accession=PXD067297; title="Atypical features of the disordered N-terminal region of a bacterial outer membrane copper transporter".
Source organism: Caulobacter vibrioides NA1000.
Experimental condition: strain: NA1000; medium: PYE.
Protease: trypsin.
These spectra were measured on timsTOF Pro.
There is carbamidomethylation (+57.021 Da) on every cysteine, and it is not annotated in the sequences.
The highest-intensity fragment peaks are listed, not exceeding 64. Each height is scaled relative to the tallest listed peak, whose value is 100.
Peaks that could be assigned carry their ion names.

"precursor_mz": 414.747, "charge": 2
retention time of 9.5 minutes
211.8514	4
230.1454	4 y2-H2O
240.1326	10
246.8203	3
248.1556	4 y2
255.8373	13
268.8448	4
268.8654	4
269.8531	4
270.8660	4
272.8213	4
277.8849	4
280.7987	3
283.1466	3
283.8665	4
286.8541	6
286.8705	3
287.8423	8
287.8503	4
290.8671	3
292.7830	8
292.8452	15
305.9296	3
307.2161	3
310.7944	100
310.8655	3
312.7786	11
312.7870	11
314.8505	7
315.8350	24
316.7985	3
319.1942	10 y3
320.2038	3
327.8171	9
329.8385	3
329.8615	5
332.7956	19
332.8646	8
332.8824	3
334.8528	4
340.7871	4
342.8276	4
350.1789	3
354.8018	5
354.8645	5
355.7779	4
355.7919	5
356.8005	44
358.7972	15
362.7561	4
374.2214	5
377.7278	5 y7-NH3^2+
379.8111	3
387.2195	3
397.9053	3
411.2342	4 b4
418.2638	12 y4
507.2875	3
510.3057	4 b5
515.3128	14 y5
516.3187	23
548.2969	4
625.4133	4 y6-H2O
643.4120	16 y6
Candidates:
#1 GQKPVATK - 0.65
#2 something else - 0.35